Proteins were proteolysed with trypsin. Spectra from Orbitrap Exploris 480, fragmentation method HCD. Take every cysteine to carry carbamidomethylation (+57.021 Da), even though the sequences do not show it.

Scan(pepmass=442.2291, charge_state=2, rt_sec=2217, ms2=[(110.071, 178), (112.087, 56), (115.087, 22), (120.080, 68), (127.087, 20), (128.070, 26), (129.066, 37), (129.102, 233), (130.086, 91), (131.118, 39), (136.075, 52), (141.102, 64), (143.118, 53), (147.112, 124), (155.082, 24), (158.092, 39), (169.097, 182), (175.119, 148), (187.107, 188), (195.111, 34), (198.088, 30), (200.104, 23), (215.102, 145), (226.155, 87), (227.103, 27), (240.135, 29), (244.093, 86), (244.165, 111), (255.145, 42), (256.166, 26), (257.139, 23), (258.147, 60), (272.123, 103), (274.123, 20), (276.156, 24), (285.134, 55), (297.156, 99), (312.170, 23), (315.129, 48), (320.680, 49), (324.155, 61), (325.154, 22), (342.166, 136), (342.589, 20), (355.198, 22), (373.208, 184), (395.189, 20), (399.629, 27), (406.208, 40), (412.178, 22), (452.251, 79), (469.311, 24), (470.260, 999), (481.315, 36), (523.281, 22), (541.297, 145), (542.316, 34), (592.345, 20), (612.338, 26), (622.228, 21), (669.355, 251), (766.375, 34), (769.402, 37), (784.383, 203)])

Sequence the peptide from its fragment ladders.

The precursor appears at m/z 442.2291 with charge 2+; its neutral mass is 882.444 Da.

y ions, from the C-terminus, starting at water plus a proton (19.018):
y1 147.112: +128.094 = K
y2 276.156: +129.044 = E
y3 373.208: +97.052 = P
y4 470.260: +97.052 = P
y5 541.297: +71.037 = A
y6 612.338: +71.041 = A
y7 669.355: +57.017 = G
y8 784.383: +115.028 = D
From the last y ion to the intact peptide (MH+): 99.07 = V

b ladder, starting at 1.007 for a proton, read from the N-terminus:
b2 215.102: +214.095 = a gap that may be D + V (this step gives no order)
b3 272.123: +57.021 = G

The matching peptide is VDGAAPPEK; 882.445 Da is its calculated mass.

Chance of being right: 99%
Interpreted peaks: 147.112: y1, 276.156: y2, 373.208: y3, 470.260: y4, 541.297: y5, 612.338: y6, 669.355: y7, 784.383: y8, 215.102: b2, 272.123: b3, 129.102: y1-H2O, 130.086: y1-NH3, 258.147: y2-H2O, 355.198: y3-H2O, 452.251: y4-H2O, 523.281: y5-H2O, 766.375: y8-H2O, 325.154: b4-H2O, 187.107: a2, 129.066: internal-GA, 141.102: internal-AP-CO, 169.097: internal-AP, 195.111: internal-PP, 200.104: internal-GAA, 227.103: internal-PE, 240.135: internal-AAP, 244.093: internal-DGA, 297.156: internal-GAAP, 315.129: internal-DGAA, 324.155: internal-PPE, 395.189: internal-APPE